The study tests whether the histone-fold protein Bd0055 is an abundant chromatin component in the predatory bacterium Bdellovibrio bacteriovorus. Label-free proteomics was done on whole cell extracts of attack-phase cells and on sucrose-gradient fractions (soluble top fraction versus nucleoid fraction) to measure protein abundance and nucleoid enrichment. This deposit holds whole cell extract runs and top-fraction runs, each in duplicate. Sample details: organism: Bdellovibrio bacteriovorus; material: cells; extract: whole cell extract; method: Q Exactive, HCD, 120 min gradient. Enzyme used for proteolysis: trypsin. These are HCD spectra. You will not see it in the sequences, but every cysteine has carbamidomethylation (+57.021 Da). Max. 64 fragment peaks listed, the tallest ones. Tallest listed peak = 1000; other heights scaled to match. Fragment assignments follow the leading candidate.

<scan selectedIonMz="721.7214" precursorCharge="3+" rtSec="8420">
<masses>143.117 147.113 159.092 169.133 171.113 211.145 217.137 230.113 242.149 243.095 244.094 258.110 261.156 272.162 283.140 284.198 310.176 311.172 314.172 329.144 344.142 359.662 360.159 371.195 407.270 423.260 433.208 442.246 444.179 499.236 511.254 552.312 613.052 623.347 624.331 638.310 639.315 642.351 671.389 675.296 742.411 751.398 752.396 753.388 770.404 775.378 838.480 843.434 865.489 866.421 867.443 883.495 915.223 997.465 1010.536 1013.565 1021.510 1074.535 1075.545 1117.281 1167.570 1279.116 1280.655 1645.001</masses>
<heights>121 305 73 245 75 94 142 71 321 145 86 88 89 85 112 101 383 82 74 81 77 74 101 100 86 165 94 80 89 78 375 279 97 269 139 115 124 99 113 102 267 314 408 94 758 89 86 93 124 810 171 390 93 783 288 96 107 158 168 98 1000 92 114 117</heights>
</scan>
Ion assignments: 1167.570 y10 | 866.421 y7 | 997.465 y8 | 770.404 b8 | 752.396 b8-H2O | 883.495 b9 | 310.176 y2 | 242.149 b2 | 751.398 y6 | 147.113 y1 | 742.411 a8 | 423.260 y3 | 624.331 b7-NH3 | 143.117 int LG-CO | 1280.655 y11 | 360.159 int LMD | 284.198 int LLG | 371.195 int LGAE | 258.110 int GAE | 244.094 int DQ | 272.162 int SAL | 311.172 b3-H2O | 329.144 int QAE | 499.236 y8++ | 171.113 int LG | 314.172 int AEL
Peptide matches:
  LQSALGAELLGLMDQAELYK - 90%
Mods: none; Precursor error: +6.0 ppm; Share of listed intensity explained: 60%; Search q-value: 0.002; Protein match: Uncharacterized protein (Bd3761, Q6MH04); Protein's organism: Bdellovibrio bacteriovorus; Order taken from the database: L1-Q2, S3-E8, G11-L12, Q15-E17